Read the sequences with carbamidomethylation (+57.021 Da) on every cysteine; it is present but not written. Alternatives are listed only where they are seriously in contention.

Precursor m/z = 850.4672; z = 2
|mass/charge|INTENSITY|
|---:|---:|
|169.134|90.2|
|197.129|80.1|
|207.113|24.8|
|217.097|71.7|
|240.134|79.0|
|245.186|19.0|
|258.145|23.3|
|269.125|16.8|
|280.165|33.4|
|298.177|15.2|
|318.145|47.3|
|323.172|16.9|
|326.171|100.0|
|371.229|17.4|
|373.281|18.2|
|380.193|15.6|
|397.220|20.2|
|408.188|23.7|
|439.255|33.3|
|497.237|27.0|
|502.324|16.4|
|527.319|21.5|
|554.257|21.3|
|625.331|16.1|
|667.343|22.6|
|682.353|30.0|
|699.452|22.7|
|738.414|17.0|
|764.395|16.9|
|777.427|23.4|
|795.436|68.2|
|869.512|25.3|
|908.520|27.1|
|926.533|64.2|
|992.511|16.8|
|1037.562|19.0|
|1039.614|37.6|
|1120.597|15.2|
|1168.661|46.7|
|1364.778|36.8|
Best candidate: FSTPVELGPNGVEKIL (high)
Mods: none; Formula: C78H126N18O24; Error: +0.4 ppm; Organism: Caenorhabditis elegans; Order not fixed by the main ion series: F1-T3, P4-V5, P9-V12
Annotated peaks: {"internal PVE": 326.171, "b2-H2O": 217.097, "y9": 926.533, "b3-H2O": 318.145, "y11": 1168.661, "y10": 1039.614, "y13": 1364.778, "internal TPV-H2O": 280.165, "internal PVEL": 439.255, "y9-H2O": 908.520, "internal PNGVE": 497.237, "y8": 869.512, "a2": 207.113, "y2": 245.186, "y3": 373.281, "internal EKI": 371.229, "internal GPN": 269.125, "y4": 502.324, "internal PNGVEK": 625.331, "internal TPV": 298.177}

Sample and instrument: The biological source of the sample is Caenorhabditis elegans. Experimental condition: strain: syp-4::ha(ie29); gfp::cosa-1(meIs8); genotype: HA-tagged SYP-4, GFP-tagged COSA-1; material: meiotic nuclei from germline; time: young adult (48 hours after L1); medium: peptone-enriched nematode growth medium with E. coli OP50; treatment: bait: anti-HA antibody (SYP-4::HA); extract: anti-HA immunoprecipitation, in-gel digestion. Enzyme used for proteolysis: chymotrypsin.